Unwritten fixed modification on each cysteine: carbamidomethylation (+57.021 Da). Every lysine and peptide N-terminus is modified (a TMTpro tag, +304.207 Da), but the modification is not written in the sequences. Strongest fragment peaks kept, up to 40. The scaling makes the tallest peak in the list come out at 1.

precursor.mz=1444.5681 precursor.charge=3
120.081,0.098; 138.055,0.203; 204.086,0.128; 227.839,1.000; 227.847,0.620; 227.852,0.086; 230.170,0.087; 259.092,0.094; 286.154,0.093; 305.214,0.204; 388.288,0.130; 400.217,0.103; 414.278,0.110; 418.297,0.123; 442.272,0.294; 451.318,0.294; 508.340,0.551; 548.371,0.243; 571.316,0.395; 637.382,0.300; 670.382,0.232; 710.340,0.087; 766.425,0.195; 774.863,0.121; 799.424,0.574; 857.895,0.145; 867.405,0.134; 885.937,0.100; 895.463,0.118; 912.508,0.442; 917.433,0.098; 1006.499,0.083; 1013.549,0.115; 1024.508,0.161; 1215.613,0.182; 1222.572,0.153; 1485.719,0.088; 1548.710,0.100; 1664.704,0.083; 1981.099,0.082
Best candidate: HEVEITSDGM(+15.99)ETT(+79.97)FIDS(+79.97)VEDS(+79.97)ES(+79.97)EEEEEGK
Reliability: 0.30
Also possible: HEVEITSDGM(+15.99)ET(+79.97)TFIDS(+79.97)VEDS(+79.97)ES(+79.97)EEEEEGK, probability 0.25; HEVEITSDGM(+15.99)ET(+79.97)T(+79.97)FIDS(+79.97)VEDSES(+79.97)EEEEEGK, probability 0.20; HEVEITSDGM(+15.99)ET(+79.97)T(+79.97)FIDSVEDS(+79.97)ES(+79.97)EEEEEGK, probability 0.15
Too few site-determining ions to place the modification firmly.
Protein match: LINE-1 type transposase domain-containing protein 1 (L1TD1, Q5T7N2)
Protein's organism: Homo sapiens
Explained peaks, taking the likeliest candidate: 120.081 is immonium F, 259.092 is internal-EE, 305.214 is whole tag, 400.217 is b4++, 414.278 is a1, 442.272 is b1, 451.318 is y1, 508.340 is y2, 571.316 is b2, 637.382 is y3, 670.382 is b3, 710.340 is b10++, 766.425 is y4, 774.863 is b11++, 799.424 is b4, 895.463 is y5, 912.508 is b5, 1006.499 is y6-H2O, 1013.549 is b6, 1024.508 is y6, 1215.613 is b8, 1222.572 is y8-H3PO4, 1548.710 is b11

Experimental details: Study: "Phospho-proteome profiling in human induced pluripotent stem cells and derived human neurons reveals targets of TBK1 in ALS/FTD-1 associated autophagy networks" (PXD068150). Taxonomy: Homo sapiens. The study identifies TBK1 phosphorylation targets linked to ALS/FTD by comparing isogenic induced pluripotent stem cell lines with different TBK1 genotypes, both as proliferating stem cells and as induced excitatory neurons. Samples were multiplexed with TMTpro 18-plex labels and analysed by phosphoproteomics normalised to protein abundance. Experimental condition: method: TMTpro 18-plex, Orbitrap HCD MS2. Digest: trypsin. MS/MS fragmentation: HCD.